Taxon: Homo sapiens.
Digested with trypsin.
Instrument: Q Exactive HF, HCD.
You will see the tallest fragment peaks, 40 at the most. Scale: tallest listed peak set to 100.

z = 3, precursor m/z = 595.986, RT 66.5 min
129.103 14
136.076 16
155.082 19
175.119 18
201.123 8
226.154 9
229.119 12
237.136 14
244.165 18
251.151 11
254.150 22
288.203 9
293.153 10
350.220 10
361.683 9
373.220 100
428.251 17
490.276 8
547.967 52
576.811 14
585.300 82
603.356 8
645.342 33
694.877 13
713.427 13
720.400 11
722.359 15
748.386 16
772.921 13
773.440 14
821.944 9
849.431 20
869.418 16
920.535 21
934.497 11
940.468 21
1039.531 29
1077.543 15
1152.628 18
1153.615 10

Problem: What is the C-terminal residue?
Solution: R (arginine).

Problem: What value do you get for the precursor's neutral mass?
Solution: Taking the proton mass 1.00728 off the m/z and then multiplying by 3 gives 1784.936 Da.

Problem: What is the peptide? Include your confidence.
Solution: GSPGVVHLVAFHPDPTR
Match confidence: 0.99

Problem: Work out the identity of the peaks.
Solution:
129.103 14 n/a
136.076 16 n/a
155.082 19 internal-PG
175.119 18 y1
201.123 8 n/a
226.154 9 n/a
229.119 12 n/a
237.136 14 internal-VH
244.165 18 n/a
251.151 11 internal-HL
254.150 22 internal-PGV
288.203 9 n/a
293.153 10 y5^2
350.220 10 internal-VHL
361.683 9 y6^2
373.220 100 y3
428.251 17 n/a
490.276 8 internal-PGVVH
547.967 52 y15^3
576.811 14 y10^2
585.300 82 y5
603.356 8 n/a
645.342 33 y11^2
694.877 13 y12^2
713.427 13 n/a
720.400 11 n/a
722.359 15 y6
748.386 16 n/a
772.921 13 y14^2
773.440 14 n/a
821.944 9 n/a
849.431 20 n/a
869.418 16 n/a
920.535 21 n/a
934.497 11 n/a
940.468 21 y8
1039.531 29 y9
1077.543 15 n/a
1152.628 18 y10
1153.615 10 n/a